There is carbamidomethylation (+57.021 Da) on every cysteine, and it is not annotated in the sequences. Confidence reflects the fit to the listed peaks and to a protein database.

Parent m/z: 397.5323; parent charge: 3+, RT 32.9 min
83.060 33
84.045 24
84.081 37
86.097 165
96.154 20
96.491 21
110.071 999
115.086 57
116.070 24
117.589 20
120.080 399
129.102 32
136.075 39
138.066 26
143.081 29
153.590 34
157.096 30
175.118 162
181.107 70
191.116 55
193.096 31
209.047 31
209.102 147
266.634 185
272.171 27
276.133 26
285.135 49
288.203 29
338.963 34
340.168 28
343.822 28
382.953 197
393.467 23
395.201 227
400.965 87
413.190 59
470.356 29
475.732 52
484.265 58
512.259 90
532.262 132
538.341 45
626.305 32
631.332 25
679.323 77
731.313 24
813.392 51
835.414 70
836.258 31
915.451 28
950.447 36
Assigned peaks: 110.071 imm(H), 120.080 imm(F), 129.102 internal GV-CO, 136.075 imm(Y), 157.096 internal GV, 175.118 y1, 181.107 a2, 209.102 b2, 266.634 y4^2, 276.133 internal AFG, 285.135 internal FH, 340.168 y5^2, 395.201 y3, 413.190 b4, 484.265 a5, 512.259 b5, 532.262 y4, 679.323 y5, 835.414 y7
Match: HAFGVFHGYR (99%)
Elemental formula: C57H75N17O12; Precursor error: -2.5 ppm; Matched intensity: 68%; Bonds covered: 7 of 9; Taxon: Nitrospira moscoviensis; Observed mass: 1189.575 Da; Order taken from the database: H1-A2, G8-Y9

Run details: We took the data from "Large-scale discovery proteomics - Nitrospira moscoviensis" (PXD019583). Derived from Nitrospira moscoviensis. Sample conditions: run type: fraction series; strain: M-1; genome: NZ_CP011801.1; material: cells; medium: NOB mineral salts medium with nitrite; setting: membrane bioreactor, steady state; extract: soluble protein fraction, high pH reversed-phase fractionated; fraction: high pH fraction 8. Proteins were digested with trypsin. Which instrument? Q Exactive.